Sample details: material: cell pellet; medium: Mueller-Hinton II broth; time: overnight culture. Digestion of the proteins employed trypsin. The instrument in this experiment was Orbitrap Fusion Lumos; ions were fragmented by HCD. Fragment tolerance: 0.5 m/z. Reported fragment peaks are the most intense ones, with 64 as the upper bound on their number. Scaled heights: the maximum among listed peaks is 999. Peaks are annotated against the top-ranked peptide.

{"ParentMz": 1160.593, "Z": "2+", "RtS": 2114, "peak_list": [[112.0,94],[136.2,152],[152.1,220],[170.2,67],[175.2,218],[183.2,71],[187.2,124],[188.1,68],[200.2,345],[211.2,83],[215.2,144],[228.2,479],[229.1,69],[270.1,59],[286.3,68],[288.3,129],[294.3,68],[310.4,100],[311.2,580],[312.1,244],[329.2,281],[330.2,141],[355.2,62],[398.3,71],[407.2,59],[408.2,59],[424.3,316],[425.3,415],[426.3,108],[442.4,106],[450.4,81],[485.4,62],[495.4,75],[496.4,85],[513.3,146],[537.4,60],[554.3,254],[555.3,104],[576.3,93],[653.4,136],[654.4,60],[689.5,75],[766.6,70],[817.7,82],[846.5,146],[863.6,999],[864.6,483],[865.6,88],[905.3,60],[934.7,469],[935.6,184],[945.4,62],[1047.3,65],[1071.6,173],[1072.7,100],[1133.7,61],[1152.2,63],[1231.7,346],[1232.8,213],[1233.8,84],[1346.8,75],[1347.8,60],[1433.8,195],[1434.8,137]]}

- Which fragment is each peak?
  {"175.2": "y1", "200.2": "a2", "211.2": "b2-NH3", "228.2": "b2", "270.1": "y2-H2O", "288.3": "y2", "311.2": "b3-H2O", "329.2": "b3", "407.2": "y3-H2O", "408.2": "y3-NH3", "424.3": "b4-H2O", "425.3": "y3", "426.3": "y3 isotope", "442.4": "b4", "485.4": "a5", "495.4": "b5-H2O", "496.4": "b5-NH3", "513.3": "b5", "537.4": "y4-NH3", "554.3": "y4", "555.3": "y4 isotope", "653.4": "y5", "654.4": "y5 isotope", "766.6": "y6", "817.7": "y14++", "846.5": "y7-NH3", "863.6": "y7", "864.6": "y7 isotope", "934.7": "y8", "935.6": "y8 isotope", "1047.3": "y19++", "1071.6": "y9", "1072.7": "y9 isotope", "1231.7": "y10", "1232.8": "y10 isotope", "1346.8": "y11", "1347.8": "y11 isotope", "1433.8": "y12", "1434.8": "y12 isotope"}

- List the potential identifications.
  NLTLASSSLSDC(+57.02)HAPLVEHIR, 99%

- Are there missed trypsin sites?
  None.

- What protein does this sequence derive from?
  Citrate lyase alpha chain (citF, P75726), residues 92 to 112.

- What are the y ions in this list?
  y1, y2, y3, y4, y5, y6, y7, y8, y9, y10, y11, y12, y14 and y19.